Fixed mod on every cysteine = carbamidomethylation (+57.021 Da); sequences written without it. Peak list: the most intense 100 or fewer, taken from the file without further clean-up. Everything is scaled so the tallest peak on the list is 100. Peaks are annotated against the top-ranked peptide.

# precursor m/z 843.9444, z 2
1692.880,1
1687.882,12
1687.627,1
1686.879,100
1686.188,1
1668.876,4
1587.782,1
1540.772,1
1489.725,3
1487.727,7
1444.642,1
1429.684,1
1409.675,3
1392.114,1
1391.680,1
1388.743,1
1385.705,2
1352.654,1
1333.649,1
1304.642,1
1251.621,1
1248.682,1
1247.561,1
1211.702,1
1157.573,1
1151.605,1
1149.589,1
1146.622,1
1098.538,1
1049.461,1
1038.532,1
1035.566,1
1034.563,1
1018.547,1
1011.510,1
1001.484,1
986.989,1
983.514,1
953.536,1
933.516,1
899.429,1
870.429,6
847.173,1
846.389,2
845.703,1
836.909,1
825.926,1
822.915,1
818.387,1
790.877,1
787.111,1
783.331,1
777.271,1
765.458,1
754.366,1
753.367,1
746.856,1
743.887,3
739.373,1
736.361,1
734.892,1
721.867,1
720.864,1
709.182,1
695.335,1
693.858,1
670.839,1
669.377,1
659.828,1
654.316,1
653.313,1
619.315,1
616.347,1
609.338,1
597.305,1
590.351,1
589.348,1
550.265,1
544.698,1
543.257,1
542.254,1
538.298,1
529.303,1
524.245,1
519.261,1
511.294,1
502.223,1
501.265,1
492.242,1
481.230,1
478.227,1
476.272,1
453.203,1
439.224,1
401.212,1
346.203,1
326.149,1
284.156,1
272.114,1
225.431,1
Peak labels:
476.272	y4+
589.348	y5+ +L
933.516	y9+
1034.563	y10+ +T
1149.589	y11+ +D
1248.682	y12+ +V
1385.705	y13+ +H
743.887	y14++ +T
439.224	b4+
538.298	b5+ +V
653.313	b6+ +D
754.366	b7+ +T
1098.538	b11+
1540.772	b15+
734.892	y14-H2O++
284.156	b3-H2O+
736.361	b7-H2O+
597.305	b12-H2O++
1409.675	b14-H2O+
590.351	y5+ iso1
654.316	b6+ iso1
1035.566	y10+ iso1
Sequences that fit: {"TVTHVDTSTGVLSEIK": 0.90}
PTMs: none; Matched intensity: 9%; Protein match: alanine--glyoxylate transaminase (PDIGIT_LOCUS11434, A0A9W4UNW8); Location: 350-365; Organism: Periconia digitata

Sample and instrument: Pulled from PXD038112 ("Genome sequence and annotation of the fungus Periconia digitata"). The sample comes from Periconia digitata. Experimental condition: strain: Y3 (CNCM I-4278); material: mycelium. The sample was digested using trypsin. The measurements were made on timsTOF Pro.